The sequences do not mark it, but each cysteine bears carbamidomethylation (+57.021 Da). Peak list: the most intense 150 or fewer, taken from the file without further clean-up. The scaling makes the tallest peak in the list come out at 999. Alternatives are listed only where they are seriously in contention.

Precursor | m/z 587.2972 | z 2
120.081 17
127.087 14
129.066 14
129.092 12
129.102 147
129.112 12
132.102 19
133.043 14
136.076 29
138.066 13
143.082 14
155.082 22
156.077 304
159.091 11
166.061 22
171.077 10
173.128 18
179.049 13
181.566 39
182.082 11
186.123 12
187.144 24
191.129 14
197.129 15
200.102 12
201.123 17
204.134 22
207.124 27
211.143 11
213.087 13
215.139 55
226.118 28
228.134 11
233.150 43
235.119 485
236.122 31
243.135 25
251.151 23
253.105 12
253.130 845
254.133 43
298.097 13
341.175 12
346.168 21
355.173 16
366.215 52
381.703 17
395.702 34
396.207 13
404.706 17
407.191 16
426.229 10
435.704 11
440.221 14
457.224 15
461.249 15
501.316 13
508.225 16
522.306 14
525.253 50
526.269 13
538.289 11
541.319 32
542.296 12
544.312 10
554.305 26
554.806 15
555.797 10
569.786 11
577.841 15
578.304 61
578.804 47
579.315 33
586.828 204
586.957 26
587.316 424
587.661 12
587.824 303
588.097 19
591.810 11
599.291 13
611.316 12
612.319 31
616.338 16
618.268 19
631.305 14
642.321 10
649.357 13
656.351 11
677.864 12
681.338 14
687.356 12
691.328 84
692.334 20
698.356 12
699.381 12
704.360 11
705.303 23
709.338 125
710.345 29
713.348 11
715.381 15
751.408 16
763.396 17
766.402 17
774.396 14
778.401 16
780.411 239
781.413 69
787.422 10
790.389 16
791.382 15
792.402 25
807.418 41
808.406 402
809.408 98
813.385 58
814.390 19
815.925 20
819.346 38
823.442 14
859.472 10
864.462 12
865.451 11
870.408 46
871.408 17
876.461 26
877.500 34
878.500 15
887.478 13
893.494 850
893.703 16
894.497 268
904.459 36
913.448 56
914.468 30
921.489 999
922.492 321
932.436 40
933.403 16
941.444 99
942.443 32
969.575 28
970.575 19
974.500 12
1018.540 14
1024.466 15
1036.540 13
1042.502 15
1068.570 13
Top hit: AQQRDVDGATL - 0.80
Peaks accounted for: 129.112 = immonium R, 132.102 = y1, 200.102 = b2, 215.139 = y2-H2O, 233.150 = y2, 407.191 = b7^2, 435.704 = b8^2, 599.291 = b5, 681.338 = b6-NH3, 698.356 = b6, 813.385 = b7, 814.390 = b7 isotope, 870.408 = b8, 871.408 = b8 isotope, 913.448 = a9, 941.444 = b9, 942.443 = b9 isotope, 974.500 = y9, 1042.502 = b10

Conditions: The sample comes from Homo sapiens. The peptides result from digestion with chymotrypsin. Acquired on Orbitrap Eclipse with HCD.